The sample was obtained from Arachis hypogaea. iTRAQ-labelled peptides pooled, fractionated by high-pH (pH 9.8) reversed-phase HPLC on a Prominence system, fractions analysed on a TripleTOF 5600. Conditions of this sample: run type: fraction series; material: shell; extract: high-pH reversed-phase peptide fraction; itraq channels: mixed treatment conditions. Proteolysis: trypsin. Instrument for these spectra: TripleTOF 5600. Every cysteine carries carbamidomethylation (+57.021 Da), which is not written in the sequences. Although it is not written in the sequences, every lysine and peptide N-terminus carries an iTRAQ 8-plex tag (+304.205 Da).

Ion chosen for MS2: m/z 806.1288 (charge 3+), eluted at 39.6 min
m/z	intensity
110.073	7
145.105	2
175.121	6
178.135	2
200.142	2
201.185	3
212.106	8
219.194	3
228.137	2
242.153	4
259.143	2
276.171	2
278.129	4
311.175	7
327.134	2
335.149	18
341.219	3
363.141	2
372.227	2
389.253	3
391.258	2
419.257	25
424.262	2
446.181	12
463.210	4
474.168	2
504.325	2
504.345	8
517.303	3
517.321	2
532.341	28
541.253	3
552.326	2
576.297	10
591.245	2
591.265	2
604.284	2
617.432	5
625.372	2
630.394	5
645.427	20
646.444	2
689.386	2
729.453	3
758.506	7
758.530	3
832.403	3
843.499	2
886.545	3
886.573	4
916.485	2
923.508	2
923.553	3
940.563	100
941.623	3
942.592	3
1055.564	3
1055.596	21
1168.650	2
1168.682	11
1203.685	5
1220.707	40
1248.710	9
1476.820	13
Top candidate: NLILQGD(-h2o)AHIDPNVLQLTR (prob. 85%) or none of these (prob. 15%)
Theoretical neutral mass: 2415.3541 Da
Intensity explained: 75%
Cleavages seen: 15 of 18
Measured neutral mass: 2415.365 Da
Marked peaks: {"940.563": "y(8)", "1220.707": "a(9)", "532.341": "b(2)", "419.257": "b(1)", "1055.596": "y(9)", "645.427": "b(3)", "1476.820": "b(11)", "1168.682": "y(10)", "1248.710": "b(9)", "504.345": "a(2)", "212.106": "int PN", "758.506": "b(4)", "110.073": "imm(H)", "311.175": "int PNV", "175.121": "y(1)", "630.394": "y(5)", "617.432": "a(3)", "886.573": "b(5)", "242.153": "int LQ", "923.553": "y(8)-NH3", "341.219": "int VLQ", "517.303": "y(4)", "389.253": "y(3)", "729.453": "y(6)", "259.143": "y(2)-NH3", "276.171": "y(2)", "843.499": "y(7)", "363.141": "int GD(-h2o)AH", "327.134": "int DPN", "391.258": "a(1)", "372.227": "y(3)-NH3"}